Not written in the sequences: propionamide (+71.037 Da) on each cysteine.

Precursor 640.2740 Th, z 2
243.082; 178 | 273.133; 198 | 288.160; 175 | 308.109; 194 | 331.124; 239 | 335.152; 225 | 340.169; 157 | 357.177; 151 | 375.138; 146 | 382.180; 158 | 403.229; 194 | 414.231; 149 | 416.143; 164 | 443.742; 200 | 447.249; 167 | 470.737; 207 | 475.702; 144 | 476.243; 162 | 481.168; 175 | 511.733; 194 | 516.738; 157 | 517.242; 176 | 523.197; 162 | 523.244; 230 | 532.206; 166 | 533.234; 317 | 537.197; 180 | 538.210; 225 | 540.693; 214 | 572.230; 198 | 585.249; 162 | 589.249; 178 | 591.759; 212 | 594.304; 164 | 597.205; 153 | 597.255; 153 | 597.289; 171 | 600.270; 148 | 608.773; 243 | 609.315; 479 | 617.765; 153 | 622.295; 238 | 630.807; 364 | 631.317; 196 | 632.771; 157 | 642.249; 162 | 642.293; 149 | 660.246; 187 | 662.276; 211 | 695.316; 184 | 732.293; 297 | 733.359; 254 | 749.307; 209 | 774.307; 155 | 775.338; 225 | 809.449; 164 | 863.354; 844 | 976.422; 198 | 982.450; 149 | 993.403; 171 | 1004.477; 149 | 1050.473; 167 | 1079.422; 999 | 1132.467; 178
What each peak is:
- 533.234: y4
- 662.276: y5
- 749.307: y6
- 863.354: y7
- 1079.422: y9
- 288.160: b3
- 732.293: y6-NH3
- 600.270: b6-H2O
- 331.124: SEN internal
Peptide: SLSENSEEDNR
Conf.: firm
Mass error: +0.8 ppm
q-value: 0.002
Organism: Homo sapiens
Specificity: one end was not made by the enzyme

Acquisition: Sample species: Homo sapiens. Protease used: trypsin. The measurements were made on timsTOF Pro.